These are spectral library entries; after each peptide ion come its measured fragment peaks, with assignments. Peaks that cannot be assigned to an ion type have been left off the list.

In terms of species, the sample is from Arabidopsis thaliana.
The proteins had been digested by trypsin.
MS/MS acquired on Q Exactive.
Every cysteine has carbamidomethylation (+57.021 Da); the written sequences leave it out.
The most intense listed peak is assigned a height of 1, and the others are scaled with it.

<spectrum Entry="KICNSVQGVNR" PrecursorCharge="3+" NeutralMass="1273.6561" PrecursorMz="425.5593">
<peak_mz>101.071 112.087 175.119 272.134 289.164 293.144 445.252 556.282 573.312 585.278 586.271 603.290</peak_mz>
<i>0.385 0.250 0.606 0.157 0.157 0.250 0.683 0.377 1.000 0.291 0.288 0.463</i>
<assignment>"imm Q" "imm R-NH3" "y1" "y2-NH3" "y2" "b5-H2O++" "y4" "y5-NH3" "y5" "b5-H2O" "b5-NH3" "b5"</assignment>
</spectrum>
ID confidence: 0.99

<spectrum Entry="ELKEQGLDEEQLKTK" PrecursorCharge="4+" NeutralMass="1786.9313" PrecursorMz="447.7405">
<peak_mz>129.102 130.086 147.113 215.139 230.149 248.160 364.718 374.120 376.255 429.238 482.261 489.341 495.758 499.287 502.180 600.372 617.397 650.313 667.341 728.432 746.442 990.515</peak_mz>
<i>1.000 0.152 0.324 0.097 0.092 0.275 0.152 0.092 0.161 0.220 0.207 0.193 0.568 0.298 0.077 0.097 0.111 0.163 0.204 0.070 0.202 0.113</i>
<assignment>"y1-H2O" "y1-NH3" "y1" "a2" "y2-H2O" "y2" "y6-H2O++" "internal-DEE" "y3" "y7-H2O++" "b4-H2O" "y4" "y8++" "internal-LKEQ" "internal-DEEQ" "y5-NH3" "y5" "b11++" "b6-H2O" "y6-H2O" "y6" "y8"</assignment>
</spectrum>
ID confidence: 0.98

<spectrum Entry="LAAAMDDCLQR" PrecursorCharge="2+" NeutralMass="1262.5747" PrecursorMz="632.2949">
<peak_mz>101.071 104.053 115.087 143.082 157.133 175.091 175.119 185.128 203.086 214.119 256.166 299.209 327.203 391.091 469.198 576.294 691.319 806.347 937.387 1008.423 1079.459 1150.489</peak_mz>
<i>0.085 0.128 0.122 0.266 0.568 0.097 0.181 1.000 0.065 0.145 0.475 0.072 0.107 0.063 0.091 0.368 0.321 0.725 0.695 0.563 0.627 0.224</i>
<assignment>"imm Q" "imm M" "internal-AA-CO" "internal-AA" "a2" "internal-AM-CO" "y1" "b2" "internal-AM" "internal-AAA" "b3" "a4" "b4" "internal-DDC" "y7++" "y4" "y5" "y6" "y7" "y8" "y9" "y10"</assignment>
</spectrum>
ID confidence: 0.99

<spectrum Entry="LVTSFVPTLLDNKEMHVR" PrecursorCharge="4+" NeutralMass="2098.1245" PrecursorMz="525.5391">
<peak_mz>185.165 189.087 213.159 411.246 457.237 514.752 542.289 571.293 627.838 671.330 678.364 717.882 718.372 726.885 799.416 1028.493 1141.578</peak_mz>
<i>0.616 0.109 0.254 0.139 0.243 0.175 0.222 0.185 0.254 0.311 0.168 0.168 0.227 1.000 0.133 0.267 0.187</i>
<assignment>"a2" "internal-TS" "b2" "y3" "y7++" "y8++" "y4" "y9++" "y10++" "y5" "y11++" "y12-H2O++" "y12-NH3++" "y12++" "y6" "y8" "y9"</assignment>
</spectrum>
ID confidence: 0.99

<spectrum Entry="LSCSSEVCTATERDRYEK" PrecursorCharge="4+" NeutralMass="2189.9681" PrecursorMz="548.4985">
<peak_mz>173.128 201.124 476.888 584.293 626.305 634.817 705.821 706.328 714.830 764.363 764.860 828.886 872.405 907.416 915.927</peak_mz>
<i>0.173 0.103 0.113 0.217 0.130 0.515 0.171 0.183 1.000 0.358 0.366 0.168 0.360 0.124 0.521</i>
<assignment>"a2" "b2" "y11+++" "y9++" "y10-NH3++" "y10++" "y11-H2O++" "y11-NH3++" "y11++" "y12++" "y12++ 13C" "y13++" "y14++" "y15-NH3++" "y15++"</assignment>
</spectrum>
ID confidence: 0.99